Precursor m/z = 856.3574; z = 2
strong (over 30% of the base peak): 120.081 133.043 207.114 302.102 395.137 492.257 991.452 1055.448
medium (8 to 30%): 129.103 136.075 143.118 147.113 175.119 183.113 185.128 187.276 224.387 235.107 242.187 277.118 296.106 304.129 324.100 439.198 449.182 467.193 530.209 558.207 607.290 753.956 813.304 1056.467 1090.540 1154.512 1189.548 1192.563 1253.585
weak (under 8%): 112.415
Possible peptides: {"SFC[Carbamidomethyl]YVSDM[Oxidation]VDGLM[Oxidation]R": 0.99}
Elemental formula: C71H110N18O25S3 | Backbone bonds with an ion: 7 of 13 | Precursor neutral mass: 1710.700 Da
What each peak is: {"imm. F": 120.08, "imm. C(cam)": 133.04, "imm. Y": 136.08, "y1+": 175.12, "a2+": 207.11, "b2+": 235.11, "int. C[Carbamidomethyl]Y-CO": 296.11, "int. C[Carbamidomethyl]Y": 324.10, "b3+": 395.14, "y4+": 492.26, "b4+": 558.21, "y5+": 607.29, "y9-CH4SO+": 991.45, "y9+": 1055.45, "y10+": 1154.51, "y11-CH4SO+": 1253.59}

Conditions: Sample organism: Arabidopsis thaliana. Experimental condition: strain: Columbia-0; genotype: wild type. Cleavage enzyme: trypsin. Data were collected with HCD fragmentation on Q Exactive HF.